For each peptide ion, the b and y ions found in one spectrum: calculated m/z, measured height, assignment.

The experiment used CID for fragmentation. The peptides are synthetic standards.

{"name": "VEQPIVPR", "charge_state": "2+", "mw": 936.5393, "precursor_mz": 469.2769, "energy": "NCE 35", "ions": {"229.118": [22.00, "b2"], "272.172": [36.01, "y2"], "355.221": [35.01, "y6 2+"], "357.177": [50.00, "b3"], "371.240": [7.00, "y3"], "419.743": [5.00, "y7 2+"], "454.230": [2.00, "b4"], "484.324": [2.00, "y4"], "567.314": [4.00, "b5"], "581.377": [100.00, "y5"], "666.382": [14.00, "b6"], "709.436": [24.00, "y6"]}}

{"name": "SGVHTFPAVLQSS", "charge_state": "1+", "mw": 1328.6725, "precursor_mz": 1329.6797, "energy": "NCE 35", "ions": {"381.188": [4.00, "b4"], "482.236": [8.00, "b5"], "533.293": [1.00, "y5"], "629.304": [50.00, "b6"], "701.383": [68.99, "y7"], "726.357": [4.00, "b7"], "797.394": [20.00, "b8"], "848.451": [37.99, "y8"], "896.462": [98.00, "b9"], "949.499": [7.00, "y9"], "1009.547": [91.99, "b10"], "1086.558": [50.98, "y10"], "1137.605": [100.00, "b11"], "1185.626": [8.00, "y11"], "1224.637": [72.02, "b12"], "1242.648": [4.00, "y12"]}}

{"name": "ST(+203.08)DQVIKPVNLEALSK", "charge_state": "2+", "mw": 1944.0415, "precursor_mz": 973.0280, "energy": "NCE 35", "ions": {"347.229": [3.00, "y3"], "392.166": [34.01, "b2"], "418.266": [22.00, "y4"], "437.256": [1.00, "y8 2+"], "485.782": [2.00, "y9 2+"], "507.193": [2.00, "b3"], "536.780": [5.00, "b8 2+"], "547.309": [3.00, "y5"], "549.830": [3.00, "y10 2+"], "606.372": [10.00, "y11 2+"], "635.252": [3.00, "b4"], "643.335": [3.00, "b10 2+"], "660.393": [2.00, "y6"], "699.877": [6.00, "b11 2+"], "719.935": [100.00, "y13 2+"], "734.320": [3.00, "b5"], "774.436": [14.00, "y7"], "777.448": [23.00, "y14 2+"], "847.404": [34.01, "b6"], "873.504": [18.01, "y8"], "899.975": [4.00, "b15 2+"], "929.512": [12.00, "y15 2+"], "1098.652": [75.98, "y10"], "1211.736": [58.98, "y11"], "1310.804": [15.00, "y12"], "1398.747": [4.00, "b11"], "1438.863": [6.00, "y13"], "1527.790": [4.00, "b12"], "1553.890": [35.01, "y14"], "1598.827": [2.00, "b13"], "1711.911": [9.00, "b14"], "1798.943": [2.00, "b15"]}}

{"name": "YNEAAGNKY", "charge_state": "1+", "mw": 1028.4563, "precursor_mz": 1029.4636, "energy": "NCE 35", "ions": {"310.176": [2.63, "y2"], "407.156": [22.36, "b3"], "424.219": [27.64, "y3"], "478.193": [14.48, "b4"], "481.241": [60.55, "y4"], "549.230": [34.20, "b5"], "552.278": [78.96, "y5"], "606.252": [44.73, "b6"], "623.315": [98.68, "y6"], "720.295": [85.55, "b7"], "752.357": [73.68, "y7"], "848.390": [100.00, "b8"], "866.400": [52.64, "y8"]}}

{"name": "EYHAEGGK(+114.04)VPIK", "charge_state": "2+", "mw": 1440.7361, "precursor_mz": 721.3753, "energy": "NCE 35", "ions": {"260.197": [2.00, "y2"], "357.250": [41.99, "y3"], "372.651": [1.00, "b7 2+"], "430.172": [22.00, "b3"], "456.318": [11.00, "y4"], "493.720": [2.00, "b8 2+"], "501.209": [13.00, "b4"], "543.254": [1.00, "b9 2+"], "575.322": [100.00, "y10 2+"], "591.781": [3.00, "b10 2+"], "630.252": [18.99, "b5"], "648.323": [21.00, "b11 2+"], "656.854": [27.00, "y11 2+"], "687.273": [9.00, "b6"], "698.456": [9.00, "y5"], "744.295": [3.00, "b7"], "755.477": [9.00, "y6"], "812.499": [56.01, "y7"], "941.541": [41.99, "y8"], "986.433": [7.00, "b8"], "1012.579": [41.99, "y9"], "1085.501": [35.01, "b9"], "1149.637": [2.00, "y10"], "1182.554": [2.00, "b10"], "1295.638": [7.00, "b11"]}}

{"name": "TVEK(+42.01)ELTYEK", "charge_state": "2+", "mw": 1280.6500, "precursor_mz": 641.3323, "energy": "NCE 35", "ions": {"201.123": [9.00, "b2"], "276.155": [7.00, "y2"], "330.166": [5.00, "b3"], "439.219": [34.01, "y3"], "500.271": [13.00, "b4"], "540.266": [50.98, "y4"], "541.274": [100.00, "y8 2+"], "590.808": [6.00, "y9 2+"], "629.314": [11.00, "b5"], "653.350": [21.00, "y5"], "742.398": [18.01, "b6"], "782.393": [37.01, "y6"], "843.446": [13.00, "b7"], "952.499": [32.01, "y7"], "1006.509": [4.00, "b8"], "1081.541": [89.99, "y8"], "1135.552": [12.00, "b9"]}}

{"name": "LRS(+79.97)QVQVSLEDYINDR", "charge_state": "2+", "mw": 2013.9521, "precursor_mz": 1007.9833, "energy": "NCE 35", "ions": {"404.189": [5.00, "y3"], "517.273": [3.00, "y4"], "519.249": [1.00, "y8 2+"], "546.284": [2.00, "b9 2+"], "565.249": [2.00, "b4"], "664.318": [23.00, "b5"], "668.319": [4.00, "b11 2+"], "676.328": [1.00, "y11 2+"], "680.336": [100.00, "y5"], "749.851": [3.00, "b12 2+"], "789.892": [2.00, "y13 2+"], "792.376": [17.00, "b6"], "795.363": [17.00, "y6"], "863.414": [8.00, "b14 2+"], "873.391": [3.00, "y14 2+"], "891.445": [31.01, "b7"], "920.927": [5.00, "b15 2+"], "924.406": [9.00, "y7"], "951.441": [28.00, "y15 2+"], "978.477": [5.00, "b8"], "1037.490": [10.00, "y8"], "1091.561": [3.00, "b9"], "1124.522": [42.99, "y9"], "1220.604": [11.00, "b10"], "1223.590": [20.00, "y10"], "1335.630": [47.00, "b11"], "1351.649": [12.00, "y11"], "1450.717": [7.00, "y12"], "1498.694": [4.00, "b12"], "1578.776": [8.00, "y13"], "1611.778": [4.00, "b13"], "1725.821": [4.00, "b14"], "1745.774": [6.00, "y14"], "1840.848": [16.00, "b15"]}}

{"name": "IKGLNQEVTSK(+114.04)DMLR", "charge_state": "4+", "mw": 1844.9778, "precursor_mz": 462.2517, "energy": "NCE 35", "ions": {"175.119": [6.00, "y1"], "242.186": [10.00, "b2"], "263.671": [5.00, "b5 2+"], "267.639": [3.00, "y4 2+"], "288.203": [20.00, "y2"], "299.208": [2.00, "b3"], "322.168": [5.00, "y7 3+"], "327.700": [17.00, "b6 2+"], "355.190": [9.00, "y8 3+"], "388.708": [11.00, "y5 2+"], "392.222": [43.99, "b7 2+"], "398.205": [3.00, "y9 3+"], "412.292": [8.00, "b4"], "419.243": [29.00, "y3"], "432.224": [54.98, "y6 2+"], "438.245": [11.00, "b11 3+"], "440.891": [16.00, "y10 3+"], "441.756": [26.00, "b8 2+"], "476.588": [6.00, "b12 3+"], "478.905": [16.00, "y11 3+"], "482.748": [79.00, "y7 2+"], "492.280": [4.00, "b9 2+"], "516.600": [2.00, "y12 3+"], "520.268": [4.00, "b13 3+"], "526.335": [11.00, "b5"], "532.282": [100.00, "y8 2+"], "534.270": [41.99, "y4"], "535.796": [35.01, "b10 2+"], "557.963": [2.00, "b14 3+"], "578.305": [83.98, "y14 3+"], "596.803": [64.01, "y9 2+"], "654.393": [8.00, "b6"], "656.865": [2.00, "b11 2+"], "660.832": [8.00, "y10 2+"], "714.378": [4.00, "b12 2+"], "717.854": [7.00, "y11 2+"], "774.396": [1.00, "y12 2+"], "776.408": [3.00, "y5"], "779.898": [2.00, "b13 2+"], "783.436": [7.00, "b7"], "863.440": [3.00, "y6"], "882.504": [2.00, "b8"], "964.488": [1.00, "y7"]}}

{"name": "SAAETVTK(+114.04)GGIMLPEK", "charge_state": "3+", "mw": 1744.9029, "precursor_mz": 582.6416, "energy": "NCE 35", "ions": {"230.114": [5.00, "b3"], "243.650": [2.00, "y4 2+"], "309.170": [3.00, "y5 2+"], "359.156": [5.00, "b4"], "365.712": [4.00, "y6 2+"], "373.208": [18.01, "y3"], "394.223": [2.00, "y7 2+"], "422.733": [2.00, "y8 2+"], "451.733": [6.00, "b8 2+"], "460.204": [5.00, "b5"], "480.243": [6.00, "b9 2+"], "486.292": [15.00, "y4"], "508.754": [4.00, "b10 2+"], "543.802": [13.00, "y9 2+"], "559.272": [13.00, "b6"], "565.296": [18.99, "b11 2+"], "594.326": [14.00, "y10 2+"], "617.333": [31.01, "y5"], "630.816": [5.00, "b12 2+"], "643.860": [13.00, "y11 2+"], "660.320": [5.00, "b7"], "687.358": [5.00, "b13 2+"], "694.384": [18.99, "y12 2+"], "730.417": [11.00, "y6"], "735.885": [100.00, "b14 2+"], "758.906": [25.00, "y13 2+"], "787.438": [20.00, "y7"], "794.424": [47.00, "y14 2+"], "800.406": [5.00, "b15 2+"], "829.943": [2.00, "y15 2+"], "844.460": [15.00, "y8"], "902.458": [3.00, "b8"], "959.479": [2.00, "b9"], "1016.501": [3.00, "b10"]}}

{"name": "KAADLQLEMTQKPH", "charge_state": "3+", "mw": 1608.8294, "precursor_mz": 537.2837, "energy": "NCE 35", "ions": {"156.077": [5.00, "y1"], "200.139": [1.00, "b2"], "253.130": [7.00, "y2"], "305.669": [5.00, "y5 2+"], "314.177": [2.00, "b6 2+"], "370.719": [11.00, "b7 2+"], "381.224": [7.00, "y3"], "386.203": [4.00, "b4"], "435.240": [7.00, "b8 2+"], "492.253": [12.00, "y8 2+"], "499.287": [7.00, "b5"], "500.760": [5.00, "b9 2+"], "509.283": [16.00, "y4"], "551.284": [2.00, "b10 2+"], "556.282": [2.00, "y9 2+"], "610.331": [33.01, "y5"], "612.824": [8.00, "y10 2+"], "627.346": [18.99, "b6"], "670.337": [6.00, "y11 2+"], "679.361": [2.00, "b12 2+"], "705.856": [25.00, "y12 2+"], "727.887": [9.00, "b13 2+"], "740.430": [23.00, "b7"], "741.371": [100.00, "y6"], "869.473": [13.00, "b8"], "870.414": [15.00, "y7"], "983.498": [5.00, "y8"], "1000.513": [2.00, "b9"], "1229.620": [1.00, "b11"]}}

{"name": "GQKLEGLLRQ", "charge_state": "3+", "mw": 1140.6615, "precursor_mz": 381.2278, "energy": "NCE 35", "ions": {"147.076": [7.00, "y1"], "152.092": [2.00, "y2 2+"], "186.087": [9.00, "b2"], "208.634": [15.00, "y3 2+"], "265.176": [14.00, "y4 2+"], "278.658": [9.00, "b5 2+"], "293.687": [15.00, "y5 2+"], "303.178": [28.00, "y2"], "307.169": [1.00, "b6 2+"], "314.182": [2.00, "b3"], "358.208": [3.00, "y6 2+"], "363.711": [32.01, "b7 2+"], "414.751": [2.00, "y7 2+"], "416.262": [100.00, "y3"], "420.253": [7.00, "b8 2+"], "427.266": [3.00, "b4"], "478.798": [50.98, "y8 2+"], "498.303": [17.00, "b9 2+"], "529.346": [4.00, "y4"], "556.309": [11.00, "b5"], "586.367": [15.00, "y5"], "613.330": [8.00, "b6"], "726.414": [5.00, "b7"]}}

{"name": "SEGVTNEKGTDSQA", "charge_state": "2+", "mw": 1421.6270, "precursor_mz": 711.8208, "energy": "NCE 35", "ions": {"218.114": [2.00, "y2"], "274.103": [3.00, "b3"], "305.146": [6.00, "y3"], "373.172": [3.00, "b4"], "420.173": [5.00, "y4"], "474.219": [23.00, "b5"], "475.215": [6.00, "y9 2+"], "521.220": [3.00, "y5"], "559.752": [6.00, "b11 2+"], "575.273": [5.00, "y11 2+"], "578.242": [4.00, "y6"], "588.262": [4.00, "b6"], "603.268": [7.00, "b12 2+"], "603.784": [8.00, "y12 2+"], "667.297": [46.00, "b13 2+"], "668.305": [20.00, "y13 2+"], "717.305": [2.00, "b7"], "835.379": [6.00, "y8"], "845.400": [4.00, "b8"], "902.421": [2.00, "b9"], "949.422": [100.00, "y9"], "1003.469": [7.00, "b10"], "1118.496": [22.00, "b11"], "1205.528": [15.00, "b12"], "1206.560": [8.00, "y12"]}}

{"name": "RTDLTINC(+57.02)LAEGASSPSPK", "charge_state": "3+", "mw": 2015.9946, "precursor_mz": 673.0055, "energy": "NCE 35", "ions": {"243.637": [1.00, "b4 2+"], "244.166": [12.00, "y2"], "258.156": [3.00, "b2"], "301.661": [2.00, "y6 2+"], "331.198": [4.00, "y3"], "337.179": [1.00, "y7 2+"], "373.183": [2.00, "b3"], "407.725": [3.00, "b7 2+"], "428.250": [49.00, "y4"], "430.211": [10.00, "y9 2+"], "465.730": [7.00, "y10 2+"], "486.267": [9.00, "b4"], "487.740": [11.00, "b8 2+"], "515.282": [74.02, "y5"], "522.272": [10.00, "y11 2+"], "544.282": [30.00, "b9 2+"], "579.800": [43.99, "b10 2+"], "587.315": [13.00, "b5"], "602.314": [60.01, "y6"], "644.322": [100.00, "b11 2+"], "659.309": [18.01, "y13 2+"], "700.399": [27.00, "b6"], "708.351": [64.99, "b13 2+"], "715.851": [6.00, "y14 2+"], "730.373": [70.02, "y8"], "751.867": [81.98, "b14 2+"], "766.375": [1.00, "y15 2+"], "795.383": [28.00, "b15 2+"], "814.442": [8.00, "b7"], "822.917": [8.00, "y16 2+"], "843.909": [11.00, "b16 2+"], "859.416": [40.99, "y9"], "880.430": [6.00, "y17 2+"], "887.425": [64.99, "b17 2+"], "930.453": [23.00, "y10"], "935.952": [8.00, "b18 2+"], "974.472": [7.00, "b8"], "1043.537": [3.00, "y11"], "1087.556": [12.00, "b9"], "1158.594": [5.00, "b10"], "1317.610": [2.00, "y13"]}}